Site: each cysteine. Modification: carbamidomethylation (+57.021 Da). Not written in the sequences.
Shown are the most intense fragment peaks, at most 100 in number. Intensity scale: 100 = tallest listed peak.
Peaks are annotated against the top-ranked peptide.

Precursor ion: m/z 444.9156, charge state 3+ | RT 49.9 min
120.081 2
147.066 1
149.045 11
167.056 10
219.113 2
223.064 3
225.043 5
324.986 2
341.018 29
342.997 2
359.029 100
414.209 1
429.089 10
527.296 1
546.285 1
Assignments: Imm-F = 120.08, b5 = 527.30, y4 = 546.29
Plausible peptides:
  GALREFLQ(+0.98)ELR	0.55
Observed mass: 1331.725 Da

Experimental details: Sample: Homo sapiens. The enzyme used for digestion was trypsin. Precursors were fragmented using HCD; instrument: Q Exactive.